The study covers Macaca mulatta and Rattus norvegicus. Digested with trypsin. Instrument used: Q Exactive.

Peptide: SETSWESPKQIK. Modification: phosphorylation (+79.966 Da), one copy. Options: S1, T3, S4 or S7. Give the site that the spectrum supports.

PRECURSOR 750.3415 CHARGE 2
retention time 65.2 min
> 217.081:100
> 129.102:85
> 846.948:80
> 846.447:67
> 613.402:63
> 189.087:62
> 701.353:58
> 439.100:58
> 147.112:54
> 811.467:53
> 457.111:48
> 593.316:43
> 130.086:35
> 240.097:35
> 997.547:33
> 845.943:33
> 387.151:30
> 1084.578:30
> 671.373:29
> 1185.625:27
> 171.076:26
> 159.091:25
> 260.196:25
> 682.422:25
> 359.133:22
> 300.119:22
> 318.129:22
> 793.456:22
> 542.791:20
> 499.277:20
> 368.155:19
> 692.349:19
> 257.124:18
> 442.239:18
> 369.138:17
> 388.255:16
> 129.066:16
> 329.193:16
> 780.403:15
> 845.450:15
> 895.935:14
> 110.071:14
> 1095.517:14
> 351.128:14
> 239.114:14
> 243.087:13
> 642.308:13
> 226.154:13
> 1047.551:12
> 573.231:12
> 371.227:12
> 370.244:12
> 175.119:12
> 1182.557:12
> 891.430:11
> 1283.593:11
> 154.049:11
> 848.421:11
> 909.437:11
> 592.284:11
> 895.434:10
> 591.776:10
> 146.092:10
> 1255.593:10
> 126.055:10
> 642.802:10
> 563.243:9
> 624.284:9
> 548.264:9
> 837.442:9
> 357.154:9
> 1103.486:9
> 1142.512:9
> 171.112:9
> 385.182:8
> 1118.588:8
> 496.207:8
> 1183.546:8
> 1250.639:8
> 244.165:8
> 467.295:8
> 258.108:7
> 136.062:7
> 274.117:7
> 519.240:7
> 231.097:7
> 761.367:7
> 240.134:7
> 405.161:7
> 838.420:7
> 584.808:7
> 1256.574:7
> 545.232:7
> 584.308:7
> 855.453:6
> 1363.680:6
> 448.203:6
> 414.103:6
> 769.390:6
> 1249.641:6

The residue carrying it is S7: SETSWES[Phospho]PKQIK. The modification must be on S7, not on S4, to fit y6 at 780.403, y7 at 909.437 and y8 at 1095.517. It is S7, and not T3, that fits b3 at 318.129, y6 at 780.403 and y8 at 1095.517. The ions b2 at 217.081, b3 at 318.129 and y6 at 780.403 fit S7 and not S1.

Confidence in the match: firm
Fragment matches:
129.102: y1-18
130.086: y1-17
147.112: y1
159.091: immonium W
189.087: a2
217.081: b2
226.154: int PK
231.097: int ET
260.196: y2
274.117: int SW
300.119: b3-18
318.129: b3
370.244: y3-18
371.227: y3-17
387.151: b4-18
388.255: y3
405.161: b4
467.295: int PKQI
499.277: y8-98(2+)
542.791: y9-98(2+)
548.264: y8(2+)
573.231: b5-18
591.776: y9(2+)
593.316: y10-98(2+)
613.402: y5
642.308: y10(2+)
682.422: y6-98
701.353: prec-98(2+)
780.403: y6
811.467: y7-98
891.430: y7-18
909.437: y7
997.547: y8-98
1084.578: y9-98
1095.517: y8
1142.512: b10-98
1182.557: y9
1185.625: y10-98
1255.593: b11-98
1283.593: y10